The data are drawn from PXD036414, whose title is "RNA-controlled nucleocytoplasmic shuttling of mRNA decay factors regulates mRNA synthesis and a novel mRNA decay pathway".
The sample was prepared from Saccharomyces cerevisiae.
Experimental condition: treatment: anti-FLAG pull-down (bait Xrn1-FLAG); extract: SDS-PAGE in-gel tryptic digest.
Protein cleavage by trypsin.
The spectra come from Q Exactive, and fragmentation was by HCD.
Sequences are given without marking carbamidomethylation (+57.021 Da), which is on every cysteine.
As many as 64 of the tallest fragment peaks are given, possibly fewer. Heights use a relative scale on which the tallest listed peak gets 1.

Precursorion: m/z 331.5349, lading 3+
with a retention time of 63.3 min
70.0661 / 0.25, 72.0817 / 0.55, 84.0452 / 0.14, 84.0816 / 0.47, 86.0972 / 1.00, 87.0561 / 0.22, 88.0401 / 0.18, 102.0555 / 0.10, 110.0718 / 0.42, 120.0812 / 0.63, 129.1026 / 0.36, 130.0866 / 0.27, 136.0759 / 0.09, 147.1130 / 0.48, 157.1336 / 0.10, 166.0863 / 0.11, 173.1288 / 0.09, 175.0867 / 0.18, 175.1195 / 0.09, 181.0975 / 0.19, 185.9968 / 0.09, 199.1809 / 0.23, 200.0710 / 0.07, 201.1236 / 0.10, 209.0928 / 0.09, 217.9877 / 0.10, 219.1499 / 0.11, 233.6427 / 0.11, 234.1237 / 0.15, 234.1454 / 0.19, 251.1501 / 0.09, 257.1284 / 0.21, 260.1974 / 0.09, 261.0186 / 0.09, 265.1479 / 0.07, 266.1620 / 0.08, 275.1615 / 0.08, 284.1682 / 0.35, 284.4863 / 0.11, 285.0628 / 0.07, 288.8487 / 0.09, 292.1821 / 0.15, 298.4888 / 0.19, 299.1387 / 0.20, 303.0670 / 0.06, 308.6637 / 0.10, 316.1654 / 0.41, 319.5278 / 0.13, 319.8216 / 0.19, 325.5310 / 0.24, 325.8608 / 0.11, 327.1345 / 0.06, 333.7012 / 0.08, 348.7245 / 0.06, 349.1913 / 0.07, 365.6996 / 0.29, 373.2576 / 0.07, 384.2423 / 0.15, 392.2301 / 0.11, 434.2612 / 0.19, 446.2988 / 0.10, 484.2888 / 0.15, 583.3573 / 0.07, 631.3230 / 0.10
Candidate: QPALHSVLK
Conf.: 99%
PTMs: none; Elemental formula: C45H77N13O12; Bonds covered: 7 of 8; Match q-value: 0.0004; Species: Saccharomyces cerevisiae; Stretches of unproven order: S6-V7
Fragment annotation:
70.0661 / 0.25 imm. P, 72.0817 / 0.55 imm. V, 84.0452 / 0.14 imm. Q-NH3, 84.0816 / 0.47 imm. K-NH3, 86.0972 / 1.00 imm. L/I, 87.0561 / 0.22 unknown, 88.0401 / 0.18 unknown, 102.0555 / 0.10 unknown, 110.0718 / 0.42 imm. H, 120.0812 / 0.63 unknown, 129.1026 / 0.36 y1-H2O, 130.0866 / 0.27 y1-NH3, 136.0759 / 0.09 unknown, 147.1130 / 0.48 y1, 157.1336 / 0.10 unknown, 166.0863 / 0.11 unknown, 173.1288 / 0.09 unknown, 175.0867 / 0.18 unknown, 175.1195 / 0.09 unknown, 181.0975 / 0.19 unknown, 185.9968 / 0.09 unknown, 199.1809 / 0.23 unknown, 200.0710 / 0.07 unknown, 201.1236 / 0.10 unknown, 209.0928 / 0.09 b2-NH3, 217.9877 / 0.10 unknown, 219.1499 / 0.11 unknown, 233.6427 / 0.11 unknown, 234.1237 / 0.15 unknown, 234.1454 / 0.19 unknown, 251.1501 / 0.09 unknown, 257.1284 / 0.21 unknown, 260.1974 / 0.09 y2, 261.0186 / 0.09 unknown, 265.1479 / 0.07 b5-H2O^2, 266.1620 / 0.08 unknown, 275.1615 / 0.08 unknown, 284.1682 / 0.35 unknown, 284.4863 / 0.11 unknown, 285.0628 / 0.07 unknown, 288.8487 / 0.09 y8^3, 292.1821 / 0.15 y5^2, 298.4888 / 0.19 unknown, 299.1387 / 0.20 unknown, 303.0670 / 0.06 unknown, 308.6637 / 0.10 b6-H2O^2, 316.1654 / 0.41 unknown, 319.5278 / 0.13 unknown, 319.8216 / 0.19 unknown, 325.5310 / 0.24 parent-H2O^3, 325.8608 / 0.11 parent-NH3^3, 327.1345 / 0.06 unknown, 333.7012 / 0.08 unknown, 348.7245 / 0.06 y6^2, 349.1913 / 0.07 unknown, 365.6996 / 0.29 unknown, 373.2576 / 0.07 unknown, 384.2423 / 0.15 y7^2, 392.2301 / 0.11 b4-H2O, 434.2612 / 0.19 unknown, 446.2988 / 0.10 y4, 484.2888 / 0.15 unknown, 583.3573 / 0.07 y5, 631.3230 / 0.10 unknown